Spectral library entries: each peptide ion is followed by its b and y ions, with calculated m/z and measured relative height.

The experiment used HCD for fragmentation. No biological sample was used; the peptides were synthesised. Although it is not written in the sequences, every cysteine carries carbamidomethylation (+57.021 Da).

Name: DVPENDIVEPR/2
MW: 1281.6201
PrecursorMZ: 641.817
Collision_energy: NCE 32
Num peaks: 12
175.1190 228 y1
215.1026 72 b2
272.1717 729 y2
401.2143 191 y3
500.2827 427 y4
534.7697 999 y9(2+)
584.3038 53 y10(2+)
613.3668 287 y5
728.3937 218 y6
842.4366 828 y7
971.4792 549 y8
1068.5320 539 y9

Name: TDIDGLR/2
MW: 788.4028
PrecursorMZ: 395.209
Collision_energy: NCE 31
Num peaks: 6
175.1190 276 y1
217.0819 455 b2
345.2245 903 y3
460.2514 869 y4
573.3355 999 y5
688.3624 399 y6

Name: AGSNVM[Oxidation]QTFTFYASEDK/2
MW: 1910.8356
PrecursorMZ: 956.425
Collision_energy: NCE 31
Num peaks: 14
147.1128 340 y1
262.1397 537 y2
330.1408 438 b4
429.2092 632 b5
478.2144 863 y4
549.2515 968 y5
576.2446 295 b6
712.3148 999 y6
859.3832 667 y7
960.4309 899 y8
1107.4993 872 y9
1208.5470 937 y10
1336.6056 682 y11
1483.6410 415 y12

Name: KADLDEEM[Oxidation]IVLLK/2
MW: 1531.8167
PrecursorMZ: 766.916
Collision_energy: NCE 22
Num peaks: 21
147.1128 889 y1
200.1394 219 b2
260.1969 750 y2
315.1663 567 b3
373.2809 752 y3
428.2504 397 b4
472.3493 327 y4
543.2773 625 b5
580.7788 744 b10(2+)
637.3209 999 b11(2+)
672.3199 241 b6
702.8682 235 y12(2+)
990.5540 690 y8
1061.4819 354 b9
1105.5809 645 y9
1160.5504 851 b10
1218.6650 333 y10
1273.6344 660 b11
1333.6919 468 y11
1386.7185 454 b12
1404.7290 449 y12

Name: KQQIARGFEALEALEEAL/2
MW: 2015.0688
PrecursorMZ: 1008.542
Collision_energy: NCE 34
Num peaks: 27
132.1019 96 y1
203.1390 90 y2
257.1608 48 b2
332.1816 30 y3
385.2194 65 b3
461.2242 16 y4
498.3035 29 b4
529.7907 78 b9(2+)
565.3093 207 b10(2+)
569.3406 12 b5
574.3083 21 y5
621.8513 253 b11(2+)
686.3726 640 b12(2+)
721.8912 999 b13(2+)
725.4417 52 b6
778.4332 350 b14(2+)
782.4631 16 b7
842.9545 309 b15(2+)
907.4758 197 b16(2+)
929.5316 40 b8
942.9943 95 b17(2+)
1058.5741 135 b9
1129.6113 73 b10
1242.6953 86 b11
1371.7379 110 b12
1442.7750 54 b13
1555.8591 23 b14

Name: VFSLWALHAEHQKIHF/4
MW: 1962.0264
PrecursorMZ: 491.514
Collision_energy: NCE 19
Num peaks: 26
166.0863 14 y1
247.1441 158 b2
303.1452 6 y2
334.1761 15 b3
336.6950 5 y5(2+)
382.8650 4 y9(3+)
405.2245 12 y6(2+)
416.2292 2 y3
420.5596 4 y10(3+)
444.2387 7 y11(3+)
469.7458 3 y7(2+)
505.2643 11 y8(2+)
506.2651 127 y12(3+)
543.9598 62 y13(3+)
572.9705 999 y14(3+)
573.7938 41 y9(2+)
599.9897 7 b15(3+)
621.9933 402 y15(3+)
630.3358 42 y10(2+)
646.3328 5 b11(2+)
665.8544 86 y11(2+)
672.3828 4 y5
704.3766 3 b6
758.8940 199 y12(2+)
815.4361 22 y13(2+)
858.9521 10 y14(2+)

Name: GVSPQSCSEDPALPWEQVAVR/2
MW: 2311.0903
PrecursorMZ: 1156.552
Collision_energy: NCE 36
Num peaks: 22
157.0972 66 b2
175.1190 182 y1
244.1292 36 b3
274.1874 50 y2
341.1819 9 b4
345.2245 115 y3
444.2929 63 y4
556.2725 15 b6
572.3515 180 y5
701.3940 54 y6
716.3032 10 b7
887.4734 45 y7
984.5261 999 y8
1097.6102 104 y9
1168.6473 43 y10
1265.7001 749 y11
1328.5787 6 b13
1380.7271 75 y12
1509.7697 28 y13
1596.8016 47 y14
1756.8323 15 y15
1843.8644 27 y16

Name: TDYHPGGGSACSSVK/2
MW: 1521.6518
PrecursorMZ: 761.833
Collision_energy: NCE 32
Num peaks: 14
147.1128 79 y1
217.0819 35 b2
246.1812 23 y2
420.2453 25 y4
503.7347 69 y11(2+)
517.2042 295 b4
572.2642 84 y12(2+)
653.7959 125 y13(2+)
795.3665 32 y8
852.3880 32 y9
909.4095 88 y10
1006.4622 999 y11
1277.4851 34 b13
1376.5536 37 b14

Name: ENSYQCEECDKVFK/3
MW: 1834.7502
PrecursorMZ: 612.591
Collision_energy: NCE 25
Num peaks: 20
147.1128 58 y1
244.0928 48 b2
261.1759 11 y4(2+)
294.1812 95 y2
331.1248 17 b3
393.2496 19 y3
398.7047 50 y6(2+)
463.2260 72 y7(2+)
521.3446 50 y4
527.7473 155 y8(2+)
607.7626 999 y9(2+)
636.3715 11 y5
671.7919 817 y10(2+)
753.3236 497 y11(2+)
796.4022 53 y6
796.8396 830 y12(2+)
853.8611 107 y13(2+)
925.4448 56 y7
1054.4874 50 y8
1214.5181 61 y9

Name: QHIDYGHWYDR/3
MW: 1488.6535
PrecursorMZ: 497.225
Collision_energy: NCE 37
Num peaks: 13
175.1190 514 y1
290.1459 69 y2
388.6774 226 y5(2+)
417.1881 117 y6(2+)
453.2092 451 y3
498.7198 102 y7(2+)
556.2332 99 y8(2+)
612.7753 31 y9(2+)
639.2885 999 y4
776.3475 116 y5
833.3689 195 y6
996.4323 84 y7
1111.4592 101 y8